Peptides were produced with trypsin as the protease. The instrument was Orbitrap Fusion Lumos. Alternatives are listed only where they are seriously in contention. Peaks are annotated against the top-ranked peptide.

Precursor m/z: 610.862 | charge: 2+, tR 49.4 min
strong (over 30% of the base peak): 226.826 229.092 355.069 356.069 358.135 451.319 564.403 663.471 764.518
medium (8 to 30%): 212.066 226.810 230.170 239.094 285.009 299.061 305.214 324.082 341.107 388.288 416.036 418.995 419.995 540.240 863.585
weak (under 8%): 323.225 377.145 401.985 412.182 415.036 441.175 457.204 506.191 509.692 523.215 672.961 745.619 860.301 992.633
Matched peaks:
b(2)-17 212.066
b(2) 229.092
cleaved tag 305.214
b(3)-17 341.107
b(3) 358.135
y(1) 451.319
b(4) 457.204
b(5)-18 540.240
y(2) 564.403
y(3) 663.471
y(4) 764.518
y(5) 863.585
y(6) 992.633
Interpretation: NNEVTVLK(tmtpro)
Estimated confidence: secure, 99%
PTMs: a TMTpro tag on K8; Formula: C47[13C]7H94N12[15N]2O17; Calculated monoisotopic mass: 1219.7097 Da; Bonds covered: 6 of 7; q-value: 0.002; From protein: Alpha-beta hydrolase superfamily protein (Bd0201, Q6MR93); Residues: 147-154; Neutral mass: 1219.709 Da; Stretches of unproven order: none